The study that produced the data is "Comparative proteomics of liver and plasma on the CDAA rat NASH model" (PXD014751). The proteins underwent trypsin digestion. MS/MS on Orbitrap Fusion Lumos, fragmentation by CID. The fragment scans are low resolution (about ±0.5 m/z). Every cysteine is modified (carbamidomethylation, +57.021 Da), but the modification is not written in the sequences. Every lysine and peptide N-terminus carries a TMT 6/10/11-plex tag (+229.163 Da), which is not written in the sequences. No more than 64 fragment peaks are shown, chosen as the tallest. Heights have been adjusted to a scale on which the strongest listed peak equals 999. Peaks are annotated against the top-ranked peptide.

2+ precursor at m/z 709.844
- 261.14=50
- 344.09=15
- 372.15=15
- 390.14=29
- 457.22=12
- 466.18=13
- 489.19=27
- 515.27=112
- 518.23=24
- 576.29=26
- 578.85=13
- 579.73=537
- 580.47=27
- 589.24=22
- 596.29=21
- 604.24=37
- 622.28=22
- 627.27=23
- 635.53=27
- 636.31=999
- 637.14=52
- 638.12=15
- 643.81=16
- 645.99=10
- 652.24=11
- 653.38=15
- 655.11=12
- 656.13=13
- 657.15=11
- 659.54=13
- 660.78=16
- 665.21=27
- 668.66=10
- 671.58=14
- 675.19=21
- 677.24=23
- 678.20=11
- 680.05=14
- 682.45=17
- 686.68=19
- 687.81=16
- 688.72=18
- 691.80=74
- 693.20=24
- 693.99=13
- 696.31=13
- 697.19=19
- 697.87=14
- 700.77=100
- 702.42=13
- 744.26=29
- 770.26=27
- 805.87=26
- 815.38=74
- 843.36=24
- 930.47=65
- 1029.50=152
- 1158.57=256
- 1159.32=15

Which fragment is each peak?
261.14	y2
390.14	y3
576.29	b4
604.24	y5
675.19	y6
700.77	prec-H2O++
744.26	b6
815.38	b7
843.36	y8
1029.50	b9
1158.57	b10

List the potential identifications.
GSDSPAADVEIE
Probability: 99%
Alternative assignments: none in contention